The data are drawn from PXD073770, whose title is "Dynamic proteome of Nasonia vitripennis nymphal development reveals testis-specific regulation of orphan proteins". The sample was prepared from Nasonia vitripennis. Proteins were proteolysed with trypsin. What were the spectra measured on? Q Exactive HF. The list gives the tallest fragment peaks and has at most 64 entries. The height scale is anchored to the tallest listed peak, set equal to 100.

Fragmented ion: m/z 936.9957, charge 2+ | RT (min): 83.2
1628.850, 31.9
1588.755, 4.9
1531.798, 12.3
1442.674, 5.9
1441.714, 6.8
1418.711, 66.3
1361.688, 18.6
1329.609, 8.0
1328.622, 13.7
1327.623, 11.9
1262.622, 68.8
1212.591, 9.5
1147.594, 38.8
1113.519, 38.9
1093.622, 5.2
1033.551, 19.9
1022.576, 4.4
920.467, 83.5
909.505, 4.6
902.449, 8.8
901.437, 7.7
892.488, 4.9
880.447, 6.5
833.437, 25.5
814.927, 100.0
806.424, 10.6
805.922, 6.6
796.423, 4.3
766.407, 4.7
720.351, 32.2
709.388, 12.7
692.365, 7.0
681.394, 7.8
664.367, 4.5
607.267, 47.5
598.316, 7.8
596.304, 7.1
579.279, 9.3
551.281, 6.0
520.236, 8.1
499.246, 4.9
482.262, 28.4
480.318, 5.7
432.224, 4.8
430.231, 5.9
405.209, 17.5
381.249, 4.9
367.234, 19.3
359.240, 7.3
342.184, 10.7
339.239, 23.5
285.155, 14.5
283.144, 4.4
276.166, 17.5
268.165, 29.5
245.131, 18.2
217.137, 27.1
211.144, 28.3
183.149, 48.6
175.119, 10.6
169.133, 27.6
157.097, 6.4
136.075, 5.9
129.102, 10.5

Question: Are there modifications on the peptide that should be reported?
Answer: No modification to report.

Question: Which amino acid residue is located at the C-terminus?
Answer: R = arginine.

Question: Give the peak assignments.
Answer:
m/z 814.93: y15++
m/z 920.47: y8+
m/z 1262.62: y11+
m/z 1418.71: y13+
m/z 183.15: int(PL-CO)
m/z 607.27: y5+
m/z 1147.59: y10+
m/z 720.35: y6+
m/z 1628.85: y15+
m/z 268.17: int(PLG)
m/z 482.26: int(PLGVD)
m/z 211.14: int(PL)
m/z 217.14: a2+
m/z 833.44: y7+
m/z 1033.55: y9+
m/z 367.23: int(PLGV)
m/z 1361.69: y12+
m/z 245.13: b2+
m/z 405.21: y3+
m/z 276.17: y2+
m/z 1531.80: y14+
m/z 342.18: b3+
m/z 175.12: y1+
m/z 806.42: y15-H2O++ iso1
m/z 129.10: int(GV-CO)
m/z 902.45: y8-H2O+
m/z 520.24: y4+
m/z 596.30: int(PLGVDN)
m/z 805.92: y15-H2O++
m/z 880.45: y16++
m/z 157.10: int(GV)
m/z 766.41: y14++

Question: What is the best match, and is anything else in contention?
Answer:
1. LMPLGVDNLSLISDETR (90%)

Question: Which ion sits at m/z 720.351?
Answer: Ion y6+ is the peak at m/z 720.351: the last 6 residues (ISDETR), charge 1+.